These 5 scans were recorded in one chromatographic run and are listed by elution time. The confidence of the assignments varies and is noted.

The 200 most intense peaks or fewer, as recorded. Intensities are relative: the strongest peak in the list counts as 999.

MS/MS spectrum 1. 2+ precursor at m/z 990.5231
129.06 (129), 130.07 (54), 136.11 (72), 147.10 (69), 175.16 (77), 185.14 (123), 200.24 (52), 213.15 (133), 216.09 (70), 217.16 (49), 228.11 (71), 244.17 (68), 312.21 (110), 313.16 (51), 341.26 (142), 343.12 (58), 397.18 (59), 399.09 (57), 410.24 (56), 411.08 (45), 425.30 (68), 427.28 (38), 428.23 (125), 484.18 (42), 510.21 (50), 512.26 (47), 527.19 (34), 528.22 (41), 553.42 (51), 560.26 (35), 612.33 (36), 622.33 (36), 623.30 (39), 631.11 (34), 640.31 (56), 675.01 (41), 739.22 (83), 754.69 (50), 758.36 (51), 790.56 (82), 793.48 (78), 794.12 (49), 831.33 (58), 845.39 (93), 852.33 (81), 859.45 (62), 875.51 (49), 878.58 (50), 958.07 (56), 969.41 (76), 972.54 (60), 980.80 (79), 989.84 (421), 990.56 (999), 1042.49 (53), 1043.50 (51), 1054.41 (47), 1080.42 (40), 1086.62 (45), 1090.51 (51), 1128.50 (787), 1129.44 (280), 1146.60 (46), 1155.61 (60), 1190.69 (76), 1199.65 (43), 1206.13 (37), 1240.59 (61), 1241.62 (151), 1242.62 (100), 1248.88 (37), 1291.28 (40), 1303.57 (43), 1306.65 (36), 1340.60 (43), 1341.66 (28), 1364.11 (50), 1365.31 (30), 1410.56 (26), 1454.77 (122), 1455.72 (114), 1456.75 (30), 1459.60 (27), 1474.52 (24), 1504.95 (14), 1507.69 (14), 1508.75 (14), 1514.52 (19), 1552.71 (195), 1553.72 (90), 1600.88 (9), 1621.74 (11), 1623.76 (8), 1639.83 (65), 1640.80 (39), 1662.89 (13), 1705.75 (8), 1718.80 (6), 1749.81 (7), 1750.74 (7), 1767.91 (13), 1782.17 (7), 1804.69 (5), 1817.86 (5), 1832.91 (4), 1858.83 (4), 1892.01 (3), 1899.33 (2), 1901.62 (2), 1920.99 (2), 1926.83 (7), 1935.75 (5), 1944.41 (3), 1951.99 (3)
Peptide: IVQSPDVIPADSEAGRAALA 0.90
Modified residues: none
Matched intensity: 38%
Ions assigned:
- 185.14: a2 or y2-18
- 213.15: b2
- 341.26: b3
- 410.24: b4-18
- 428.23: b4
- 484.18: y5-17
- 622.33: b6-18
- 623.30: b6-17
- 640.31: b6
- 739.22: b7
- 758.36: y8
- 845.39: y9
- 852.33: b8
- 1128.50: y12
- 1129.44: y12+i
- 1241.62: y13
- 1242.62: y13+i
- 1340.60: y14
- 1341.66: y14+i
- 1455.72: y15
- 1456.75: y15+i
- 1552.71: y16
- 1553.72: y16+i
- 1621.74: y17-18
- 1639.83: y17
- 1640.80: y17+i

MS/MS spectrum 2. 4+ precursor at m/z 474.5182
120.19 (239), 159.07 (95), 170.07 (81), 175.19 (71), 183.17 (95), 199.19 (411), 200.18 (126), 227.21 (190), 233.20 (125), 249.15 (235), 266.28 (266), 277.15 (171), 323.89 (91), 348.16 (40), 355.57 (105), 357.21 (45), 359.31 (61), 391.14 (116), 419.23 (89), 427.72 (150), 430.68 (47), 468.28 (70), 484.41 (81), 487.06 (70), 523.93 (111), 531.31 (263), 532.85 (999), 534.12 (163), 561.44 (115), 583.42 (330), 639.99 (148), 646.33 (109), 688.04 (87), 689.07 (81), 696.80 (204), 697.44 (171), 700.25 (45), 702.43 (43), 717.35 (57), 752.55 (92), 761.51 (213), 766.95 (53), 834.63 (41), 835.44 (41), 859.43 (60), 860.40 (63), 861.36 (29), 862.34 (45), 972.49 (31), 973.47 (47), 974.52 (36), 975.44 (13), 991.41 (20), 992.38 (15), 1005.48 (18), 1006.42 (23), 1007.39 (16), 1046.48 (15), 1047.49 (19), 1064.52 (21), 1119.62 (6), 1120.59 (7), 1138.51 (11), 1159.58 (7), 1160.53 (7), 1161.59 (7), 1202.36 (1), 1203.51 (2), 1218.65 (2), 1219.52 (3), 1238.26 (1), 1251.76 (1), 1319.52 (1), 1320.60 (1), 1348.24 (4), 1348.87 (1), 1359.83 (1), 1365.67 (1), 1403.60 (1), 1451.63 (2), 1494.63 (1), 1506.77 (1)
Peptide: ILFENLTPLHAN(deam)SRLR 0.99
Modified residues: deamidation on N12
Matched intensity: 63%
Ions assigned:
- 120.19: imm. F
- 175.19: y1
- 199.19: a2
- 227.21: b2
- 266.28: y4^2
- 323.89: y5^2
- 355.57: y9^3
- 359.31: y6^2
- 427.72: y7^2
- 484.41: y8^2
- 523.93: y9-18^2
- 531.31: y4
- 532.85: y9^2
- 583.42: y10^2
- 639.99: y11^2
- 646.33: y5
- 688.04: y12-18^2
- 696.80: y12^2
- 700.25: y6-17
- 702.43: a6
- 717.35: y6
- 752.55: y13-18^2
- 761.51: y13^2
- 835.44: y14^2
- 1064.52: y9

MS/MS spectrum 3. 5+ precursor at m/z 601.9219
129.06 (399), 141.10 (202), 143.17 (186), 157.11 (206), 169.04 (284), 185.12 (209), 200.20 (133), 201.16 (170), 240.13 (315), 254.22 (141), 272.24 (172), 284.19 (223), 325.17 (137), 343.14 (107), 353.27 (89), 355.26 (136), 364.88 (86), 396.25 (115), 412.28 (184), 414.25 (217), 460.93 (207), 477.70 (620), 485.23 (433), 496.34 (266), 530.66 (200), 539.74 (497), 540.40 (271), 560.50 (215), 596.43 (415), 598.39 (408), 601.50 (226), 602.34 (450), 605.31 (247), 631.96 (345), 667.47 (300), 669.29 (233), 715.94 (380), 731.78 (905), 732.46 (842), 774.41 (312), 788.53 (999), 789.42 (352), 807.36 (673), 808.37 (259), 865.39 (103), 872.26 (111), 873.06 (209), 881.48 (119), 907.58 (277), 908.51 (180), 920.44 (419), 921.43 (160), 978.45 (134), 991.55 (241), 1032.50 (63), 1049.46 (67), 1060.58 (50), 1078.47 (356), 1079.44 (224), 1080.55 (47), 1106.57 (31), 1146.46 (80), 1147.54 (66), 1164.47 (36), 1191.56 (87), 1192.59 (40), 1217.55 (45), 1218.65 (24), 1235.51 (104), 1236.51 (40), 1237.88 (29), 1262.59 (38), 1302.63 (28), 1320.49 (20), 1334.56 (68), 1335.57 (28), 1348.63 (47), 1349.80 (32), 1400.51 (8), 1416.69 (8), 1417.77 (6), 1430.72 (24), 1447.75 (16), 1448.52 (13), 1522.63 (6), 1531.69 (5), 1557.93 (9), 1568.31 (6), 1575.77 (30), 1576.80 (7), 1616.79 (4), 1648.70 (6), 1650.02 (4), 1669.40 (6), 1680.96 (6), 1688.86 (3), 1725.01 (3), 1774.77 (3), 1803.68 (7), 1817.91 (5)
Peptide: no confident match

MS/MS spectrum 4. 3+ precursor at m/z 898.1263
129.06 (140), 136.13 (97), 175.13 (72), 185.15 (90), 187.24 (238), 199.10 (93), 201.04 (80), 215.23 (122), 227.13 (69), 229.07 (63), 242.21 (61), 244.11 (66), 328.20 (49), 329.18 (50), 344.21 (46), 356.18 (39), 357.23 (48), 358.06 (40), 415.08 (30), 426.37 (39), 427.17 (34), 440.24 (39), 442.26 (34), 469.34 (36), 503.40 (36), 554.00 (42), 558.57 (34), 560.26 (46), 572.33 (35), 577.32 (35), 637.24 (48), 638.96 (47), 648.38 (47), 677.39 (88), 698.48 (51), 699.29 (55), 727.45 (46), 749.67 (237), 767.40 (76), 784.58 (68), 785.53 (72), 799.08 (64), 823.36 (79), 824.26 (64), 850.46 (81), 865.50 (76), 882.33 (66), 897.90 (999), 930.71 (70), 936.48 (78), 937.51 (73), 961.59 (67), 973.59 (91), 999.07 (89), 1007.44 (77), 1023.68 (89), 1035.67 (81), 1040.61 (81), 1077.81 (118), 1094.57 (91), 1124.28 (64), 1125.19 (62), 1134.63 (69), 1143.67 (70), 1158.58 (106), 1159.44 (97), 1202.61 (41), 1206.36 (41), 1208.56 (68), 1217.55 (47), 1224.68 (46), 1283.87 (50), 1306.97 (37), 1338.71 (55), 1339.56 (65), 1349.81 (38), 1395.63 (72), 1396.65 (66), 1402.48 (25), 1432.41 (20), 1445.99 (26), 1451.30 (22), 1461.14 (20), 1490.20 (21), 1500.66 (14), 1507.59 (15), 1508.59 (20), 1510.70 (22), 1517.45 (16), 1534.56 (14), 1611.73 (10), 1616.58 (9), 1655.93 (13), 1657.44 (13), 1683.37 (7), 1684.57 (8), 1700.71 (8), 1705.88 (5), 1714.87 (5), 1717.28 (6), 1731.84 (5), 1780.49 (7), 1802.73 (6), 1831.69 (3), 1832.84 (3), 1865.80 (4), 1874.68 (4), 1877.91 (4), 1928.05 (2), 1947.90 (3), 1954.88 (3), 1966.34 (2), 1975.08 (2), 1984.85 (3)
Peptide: TIDDPRFSIIHGPFSALGEYVAER selected as M+2 0.90
Modified residues: none
Matched intensity: 24%
Ions assigned:
- 136.13: imm. Y
- 175.13: y1
- 187.24: a2
- 215.23: b2
- 357.23: y3-18
- 637.24: y5
- 648.38: b11^2
- 749.67: y20^3
- 799.08: b14^2
- 823.36: y7
- 936.48: y8
- 1007.44: y9
- 1094.57: y10
- 1158.58: b10 or b21^2
- 1338.71: y12
- 1395.63: y13
- 1396.65: y13+i

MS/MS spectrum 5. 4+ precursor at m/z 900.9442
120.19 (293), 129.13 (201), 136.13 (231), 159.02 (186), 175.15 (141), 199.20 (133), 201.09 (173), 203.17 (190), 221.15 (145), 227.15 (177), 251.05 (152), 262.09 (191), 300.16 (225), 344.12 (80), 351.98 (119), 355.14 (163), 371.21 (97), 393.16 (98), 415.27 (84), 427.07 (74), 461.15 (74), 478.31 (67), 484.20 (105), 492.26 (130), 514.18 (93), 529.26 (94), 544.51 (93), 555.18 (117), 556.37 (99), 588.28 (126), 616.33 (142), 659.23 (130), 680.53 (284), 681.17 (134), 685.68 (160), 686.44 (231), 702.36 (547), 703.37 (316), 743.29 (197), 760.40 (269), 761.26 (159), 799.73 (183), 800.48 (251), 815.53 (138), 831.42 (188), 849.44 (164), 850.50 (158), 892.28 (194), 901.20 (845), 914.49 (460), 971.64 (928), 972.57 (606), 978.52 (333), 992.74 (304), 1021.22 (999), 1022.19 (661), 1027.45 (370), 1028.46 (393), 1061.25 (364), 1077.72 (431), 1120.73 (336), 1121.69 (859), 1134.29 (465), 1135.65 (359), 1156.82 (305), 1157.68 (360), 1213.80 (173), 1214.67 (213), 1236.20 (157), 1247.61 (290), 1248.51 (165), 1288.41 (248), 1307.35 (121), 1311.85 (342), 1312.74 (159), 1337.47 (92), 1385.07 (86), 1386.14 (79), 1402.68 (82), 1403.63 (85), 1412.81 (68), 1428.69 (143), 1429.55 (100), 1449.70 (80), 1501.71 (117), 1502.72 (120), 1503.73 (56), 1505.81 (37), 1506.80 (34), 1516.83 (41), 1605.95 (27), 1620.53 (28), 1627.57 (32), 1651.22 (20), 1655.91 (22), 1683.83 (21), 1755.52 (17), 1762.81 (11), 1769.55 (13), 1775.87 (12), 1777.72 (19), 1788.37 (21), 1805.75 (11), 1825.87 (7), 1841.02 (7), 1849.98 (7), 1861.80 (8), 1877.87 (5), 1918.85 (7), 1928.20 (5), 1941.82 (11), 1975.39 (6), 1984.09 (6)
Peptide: WPAEYLPGIFNASLVDEVLDIHQRDAENTMR selected as M+1 0.90 / WPAEYLPGIFN(deam)ASLVDEVLDIHQRDAENTMR 0.10
The 1 Da shift has two readings: isotope or deamidation.
Modified residues: none
Matched intensity: 32%
Ions assigned, assuming the first:
- 120.19: imm. F
- 136.13: imm. Y
- 159.02: imm. W
- 175.15: y1
- 355.14: b3
- 484.20: b4
- 680.53: b12^2
- 681.17: y17^3
- 760.40: b6
- 761.26: b6+i
- 849.44: y14^2
- 914.49: b8
- 971.64: y16^2
- 992.74: y8 or b18-18^2
- 1021.22: y17^2
- 1027.45: b9 or b27^3
- 1077.72: y18^2
- 1120.73: y9
- 1156.82: y20^2
- 1213.80: y21^2
- 1428.69: b13-18
- 1429.55: b13-18+i

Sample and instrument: Protease for the digest: trypsin. Note that the data were acquired on Orbitrap Fusion with HCD fragmentation. Low-resolution MS/MS; allow 0.5 m/z on fragment masses.